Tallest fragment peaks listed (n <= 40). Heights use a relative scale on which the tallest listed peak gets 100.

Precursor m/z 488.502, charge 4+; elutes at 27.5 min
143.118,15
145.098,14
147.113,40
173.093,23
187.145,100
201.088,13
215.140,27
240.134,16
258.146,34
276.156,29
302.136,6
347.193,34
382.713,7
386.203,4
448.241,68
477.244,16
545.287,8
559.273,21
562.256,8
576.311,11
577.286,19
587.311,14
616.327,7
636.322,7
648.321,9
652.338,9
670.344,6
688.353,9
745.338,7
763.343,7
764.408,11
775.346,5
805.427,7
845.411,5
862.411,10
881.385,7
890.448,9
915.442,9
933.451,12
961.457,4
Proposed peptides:
1) TLK(+58.01)GETTTKAVDAETAEK (leaning)
Neutral mass: 1949.979 Da
Fragment assignments: 187.145 = a2, 448.241 = y4, 147.113 = y1, 258.146 = y2-H2O, 347.193 = y3, 276.156 = y2, 215.140 = b2, 173.093 = internal TA, 559.273 = b16^3, 577.286 = y5, 145.098 = internal TA-CO, 587.311 = b5, 201.088 = internal AE, 933.451 = y9, 862.411 = y8, 652.338 = b12^2, 648.321 = y6, 688.353 = b6, 915.442 = y9-H2O, 890.448 = b8, 545.287 = b10^2, 763.343 = y7, 745.338 = y7-H2O, 302.136 = internal AET, 670.344 = b6-H2O, 386.203 = b7-H2O^2

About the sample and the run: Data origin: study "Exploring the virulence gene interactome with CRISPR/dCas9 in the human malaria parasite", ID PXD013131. Sample species: Plasmodium falciparum 3D7. Conditions of this sample: strain: 3D7. Digestion was done with trypsin. For these measurements the instrument was Q Exactive HF-X and fragmentation was done by HCD.